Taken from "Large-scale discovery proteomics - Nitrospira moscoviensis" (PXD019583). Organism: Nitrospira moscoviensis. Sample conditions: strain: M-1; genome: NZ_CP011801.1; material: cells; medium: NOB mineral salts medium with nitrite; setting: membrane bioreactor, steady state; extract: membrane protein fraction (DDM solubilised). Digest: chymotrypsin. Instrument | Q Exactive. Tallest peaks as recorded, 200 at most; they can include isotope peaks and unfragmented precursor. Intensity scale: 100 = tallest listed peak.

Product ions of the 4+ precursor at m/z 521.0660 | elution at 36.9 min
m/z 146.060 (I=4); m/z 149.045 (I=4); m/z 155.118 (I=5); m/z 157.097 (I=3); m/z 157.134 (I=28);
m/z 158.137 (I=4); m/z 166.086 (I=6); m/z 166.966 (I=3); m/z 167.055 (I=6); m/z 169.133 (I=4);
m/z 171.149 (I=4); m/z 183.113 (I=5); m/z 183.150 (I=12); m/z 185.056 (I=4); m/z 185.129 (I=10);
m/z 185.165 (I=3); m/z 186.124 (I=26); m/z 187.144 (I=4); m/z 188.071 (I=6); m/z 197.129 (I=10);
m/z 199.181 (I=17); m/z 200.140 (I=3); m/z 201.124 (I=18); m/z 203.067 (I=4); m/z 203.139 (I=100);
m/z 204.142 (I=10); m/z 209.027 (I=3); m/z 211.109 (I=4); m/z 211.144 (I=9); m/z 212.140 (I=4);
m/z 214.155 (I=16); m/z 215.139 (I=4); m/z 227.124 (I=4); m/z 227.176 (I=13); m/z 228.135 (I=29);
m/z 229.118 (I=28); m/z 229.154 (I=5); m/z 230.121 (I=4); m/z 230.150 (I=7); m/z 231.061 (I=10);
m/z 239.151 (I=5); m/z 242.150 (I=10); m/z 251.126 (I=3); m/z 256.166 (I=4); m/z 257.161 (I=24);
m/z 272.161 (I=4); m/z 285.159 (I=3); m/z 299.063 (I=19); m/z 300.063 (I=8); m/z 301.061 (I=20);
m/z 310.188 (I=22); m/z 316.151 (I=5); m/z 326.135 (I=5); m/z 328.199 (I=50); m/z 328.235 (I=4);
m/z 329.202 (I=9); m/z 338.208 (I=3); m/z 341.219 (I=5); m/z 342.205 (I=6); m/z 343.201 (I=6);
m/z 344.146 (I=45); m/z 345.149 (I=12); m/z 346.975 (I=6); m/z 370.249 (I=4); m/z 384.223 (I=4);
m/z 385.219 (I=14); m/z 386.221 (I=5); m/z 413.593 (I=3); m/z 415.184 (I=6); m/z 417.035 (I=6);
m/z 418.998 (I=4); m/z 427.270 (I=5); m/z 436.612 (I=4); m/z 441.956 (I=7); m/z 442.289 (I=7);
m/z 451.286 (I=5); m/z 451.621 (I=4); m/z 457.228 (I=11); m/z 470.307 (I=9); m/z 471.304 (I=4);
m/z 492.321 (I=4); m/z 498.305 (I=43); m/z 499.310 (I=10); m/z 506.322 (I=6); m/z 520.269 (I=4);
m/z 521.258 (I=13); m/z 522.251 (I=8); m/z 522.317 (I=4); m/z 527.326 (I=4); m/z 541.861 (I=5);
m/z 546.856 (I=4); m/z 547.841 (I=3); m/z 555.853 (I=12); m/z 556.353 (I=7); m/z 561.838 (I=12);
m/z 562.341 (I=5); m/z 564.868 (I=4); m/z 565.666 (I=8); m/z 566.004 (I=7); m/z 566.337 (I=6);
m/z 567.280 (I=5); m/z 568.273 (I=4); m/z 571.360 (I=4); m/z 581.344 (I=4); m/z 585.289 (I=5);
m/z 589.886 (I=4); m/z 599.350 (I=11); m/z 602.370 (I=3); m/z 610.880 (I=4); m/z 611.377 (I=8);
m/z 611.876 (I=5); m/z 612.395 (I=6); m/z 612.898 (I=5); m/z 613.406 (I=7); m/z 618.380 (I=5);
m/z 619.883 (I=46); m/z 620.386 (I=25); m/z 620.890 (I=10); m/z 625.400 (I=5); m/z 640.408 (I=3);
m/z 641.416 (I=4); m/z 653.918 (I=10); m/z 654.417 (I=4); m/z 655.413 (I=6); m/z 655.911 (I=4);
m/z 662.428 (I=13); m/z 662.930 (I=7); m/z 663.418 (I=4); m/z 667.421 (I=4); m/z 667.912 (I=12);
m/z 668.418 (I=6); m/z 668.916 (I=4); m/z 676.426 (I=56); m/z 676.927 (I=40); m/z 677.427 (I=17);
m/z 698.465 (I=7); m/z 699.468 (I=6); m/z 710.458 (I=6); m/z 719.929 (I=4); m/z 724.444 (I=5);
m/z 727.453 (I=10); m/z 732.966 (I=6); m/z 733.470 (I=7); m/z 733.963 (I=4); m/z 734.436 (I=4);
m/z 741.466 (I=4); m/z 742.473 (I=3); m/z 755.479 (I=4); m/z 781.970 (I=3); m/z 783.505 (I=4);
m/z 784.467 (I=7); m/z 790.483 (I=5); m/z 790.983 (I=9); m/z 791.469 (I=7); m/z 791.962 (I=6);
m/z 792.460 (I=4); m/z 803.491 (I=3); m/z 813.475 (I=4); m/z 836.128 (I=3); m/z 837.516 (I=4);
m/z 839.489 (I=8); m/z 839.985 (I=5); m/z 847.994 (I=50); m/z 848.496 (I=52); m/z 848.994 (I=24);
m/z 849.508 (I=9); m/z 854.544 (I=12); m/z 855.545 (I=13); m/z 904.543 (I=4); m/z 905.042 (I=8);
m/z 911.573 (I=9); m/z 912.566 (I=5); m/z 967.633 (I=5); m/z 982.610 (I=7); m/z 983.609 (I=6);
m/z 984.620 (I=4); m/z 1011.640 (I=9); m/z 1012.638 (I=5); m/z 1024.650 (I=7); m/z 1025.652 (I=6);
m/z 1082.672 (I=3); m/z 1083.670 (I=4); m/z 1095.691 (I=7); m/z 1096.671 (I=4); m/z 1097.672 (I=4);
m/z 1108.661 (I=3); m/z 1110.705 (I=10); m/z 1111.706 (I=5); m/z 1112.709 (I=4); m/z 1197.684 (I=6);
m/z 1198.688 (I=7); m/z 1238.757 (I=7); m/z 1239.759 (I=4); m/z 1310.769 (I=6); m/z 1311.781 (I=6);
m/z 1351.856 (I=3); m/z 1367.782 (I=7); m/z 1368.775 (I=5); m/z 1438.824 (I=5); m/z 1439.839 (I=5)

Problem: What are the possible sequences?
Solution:
* AGKAGITKKGVVQILDDLAAL 99%

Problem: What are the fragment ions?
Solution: 157.097 internal GV, 185.129 y2-H2O, 186.124 internal GK, 187.144 internal IT-CO, 197.129 internal IT-H2O, 199.181 internal IL-CO, 200.140 internal KA, 201.124 internal LD-CO, 203.067 internal DD-CO, 203.139 y2, 204.142 y2 13C, 212.140 internal TK-H2O, 214.155 internal QI-CO, 215.139 internal IT, 227.176 internal IL, 228.135 internal VQ, 229.118 internal LD, 230.121 internal LD 13C, 230.150 internal TK, 231.061 internal DD, 239.151 b3-H2O, 242.150 internal QI, 256.166 y3-H2O, 257.161 b3, 272.161 internal GIT, 310.188 b4-H2O, 328.199 b4, 329.202 b4 13C, 341.219 internal VQI, 342.205 internal ILD, 343.201 internal AGIT, 344.146 internal LDD, 345.149 internal LDD 13C, 384.223 internal GVVQ, 385.219 b5, 386.221 b5 13C, 413.593 b13(3+), 415.184 internal DDLA, 451.286 b14(3+), 451.621 b14(3+) 13C, 457.228 internal ILDD, 470.307 a6, 498.305 b6, 499.310 b6 13C, 506.322 b11(2+), 527.326 b16(3+), 546.856 b12-H2O(2+), 555.853 b12(2+), 556.353 b12(2+) 13C, 565.666 b17(3+), 566.004 b17(3+) 13C, 566.337 b17(3+) 13C2, 571.360 a7, 581.344 b7-H2O, 599.350 b7, 610.880 b13-H2O(2+), 611.377 b13-NH3(2+), 611.876 b13-NH3(2+) 13C, 619.883 b13(2+), 620.386 b13(2+) 13C, 620.890 b13(2+) 13C2, 667.421 b14-H2O(2+), 667.912 b14-NH3(2+), 668.418 b14-NH3(2+) 13C, 668.916 b14-NH3(2+) 13C2, 676.426 b14(2+), 676.927 b14(2+) 13C, 677.427 b14(2+) 13C2, 727.453 b8, 732.966 b15(2+), 733.470 b15(2+) 13C, 781.970 b16-NH3(2+), 790.483 b16(2+), 790.983 b16(2+) 13C, 839.489 b17-NH3(2+), 839.985 b17-NH3(2+) 13C, 847.994 b17(2+), 848.496 b17(2+) 13C, 848.994 b17(2+) 13C2, 855.545 b9, 904.543 b18(2+), 905.042 b18(2+) 13C, 1011.640 b11, 1012.638 b11 13C, 1110.705 b12, 1111.706 b12 13C, 1112.709 b12 13C2, 1238.757 b13, 1239.759 b13 13C, 1351.856 b14

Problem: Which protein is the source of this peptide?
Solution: Viral histone-like protein (hupB, A0A0K2GIF8), residues 15 to 35.